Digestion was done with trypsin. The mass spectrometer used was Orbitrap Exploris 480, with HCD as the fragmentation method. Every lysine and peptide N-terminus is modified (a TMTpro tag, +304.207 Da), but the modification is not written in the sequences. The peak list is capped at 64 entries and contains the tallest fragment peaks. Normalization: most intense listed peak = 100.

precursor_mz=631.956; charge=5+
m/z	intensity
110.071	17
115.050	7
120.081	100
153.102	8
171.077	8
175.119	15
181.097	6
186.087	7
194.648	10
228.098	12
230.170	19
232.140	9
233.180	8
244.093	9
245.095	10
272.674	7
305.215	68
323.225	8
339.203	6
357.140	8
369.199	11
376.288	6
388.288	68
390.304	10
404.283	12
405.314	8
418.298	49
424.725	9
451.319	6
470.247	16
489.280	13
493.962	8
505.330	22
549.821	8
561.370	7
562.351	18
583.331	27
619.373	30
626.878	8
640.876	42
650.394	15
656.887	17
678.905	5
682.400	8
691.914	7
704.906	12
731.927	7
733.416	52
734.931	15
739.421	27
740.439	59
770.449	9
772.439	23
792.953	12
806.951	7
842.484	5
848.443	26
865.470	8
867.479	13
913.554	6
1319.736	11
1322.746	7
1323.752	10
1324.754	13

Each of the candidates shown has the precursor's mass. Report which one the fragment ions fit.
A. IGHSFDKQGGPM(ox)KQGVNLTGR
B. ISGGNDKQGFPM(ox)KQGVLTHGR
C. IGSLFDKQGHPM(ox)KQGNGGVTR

Which one? B, ISGGNDKQGFPM(ox)KQGVLTHGR. Matched b and y ions: 3 for A, 20 for B and 5 for C.

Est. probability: 0.99
Assigned peaks: 175.119 is y1; 232.140 is y2; 369.199 is y3; 470.247 is y4; 583.331 is y5; 682.400 is y6; 739.421 is y7; 867.479 is y8; 650.394 is y9 2+; 772.439 is y11 2+; 865.470 is y18 3+; 418.298 is b1; 505.330 is b2; 562.351 is b3; 619.373 is b4; 733.416 is b5; 848.443 is b6; 640.876 is b7 2+; 704.906 is b8 2+; 806.951 is b10 2+; 740.439 is y11-CH4SO 2+; 390.304 is a1; 115.050 is int GG; 186.087 is int QG; 245.095 is int PM(ox); 561.370 is int KQ; 110.071 is imm(H); 120.081 is imm(F); 305.215 is cleaved tag